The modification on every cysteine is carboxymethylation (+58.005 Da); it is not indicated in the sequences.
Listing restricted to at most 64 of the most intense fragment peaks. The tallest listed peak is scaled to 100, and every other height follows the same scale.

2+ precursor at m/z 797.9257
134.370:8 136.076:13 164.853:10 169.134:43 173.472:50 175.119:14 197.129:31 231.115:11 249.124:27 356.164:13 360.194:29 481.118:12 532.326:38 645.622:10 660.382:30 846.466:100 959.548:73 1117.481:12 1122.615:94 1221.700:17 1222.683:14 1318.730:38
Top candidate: EFPVYLWQPFLR 0.99
Mods: none
Molecular formula: C81H111N17O17
Calculated monoisotopic mass: 1593.8344 Da
Bond coverage: 7 of 11
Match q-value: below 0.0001
Observed mass: 1593.837 Da
Peak annotations:
175.119  y1
532.326  y4
660.382  y5
846.466  y6
959.548  y7
1122.615  y8
1318.730  y10
356.164  b3-H2O
249.124  a2
169.134  internal-PV-CO
197.129  internal-PV
360.194  internal-PVY
136.076  immonium Y

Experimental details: The sample was sourced from Sus scrofa. Recorded for this sample: material: vocal fold; treatment: decellularized. Protease used: trypsin. Which instrument? Orbitrap Fusion.